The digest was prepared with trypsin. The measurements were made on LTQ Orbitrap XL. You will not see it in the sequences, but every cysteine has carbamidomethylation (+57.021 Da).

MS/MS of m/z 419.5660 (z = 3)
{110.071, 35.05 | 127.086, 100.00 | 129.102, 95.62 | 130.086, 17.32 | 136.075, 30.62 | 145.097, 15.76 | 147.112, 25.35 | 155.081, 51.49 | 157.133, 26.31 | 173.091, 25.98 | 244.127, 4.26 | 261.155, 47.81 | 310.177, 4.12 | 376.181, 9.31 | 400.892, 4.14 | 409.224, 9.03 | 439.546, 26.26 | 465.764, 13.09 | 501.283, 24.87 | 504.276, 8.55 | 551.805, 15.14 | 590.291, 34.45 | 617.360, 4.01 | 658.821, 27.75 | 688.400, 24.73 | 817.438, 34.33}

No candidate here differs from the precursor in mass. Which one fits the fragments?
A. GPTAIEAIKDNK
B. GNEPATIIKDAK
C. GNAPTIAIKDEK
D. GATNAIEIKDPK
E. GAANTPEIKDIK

A (GPTAIEAIKDNK). b and y ions matched in the spectrum: 12 for A, 1 for B, 1 for C, 1 for D and 1 for E.

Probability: 99%
Marked peaks: 127.086: a2 | 129.102: y1-H2O | 130.086: y1-NH3 | 145.097: internal TA-CO | 147.112: y1 | 155.081: b2 | 173.091: internal TA | 244.127: y2-NH3 | 261.155: y2 | 376.181: y3 | 409.224: y7++ | 465.764: y8++ | 501.283: y9++ | 504.276: y4 | 551.805: y10++ | 617.360: y5 | 688.400: y6 | 817.438: y7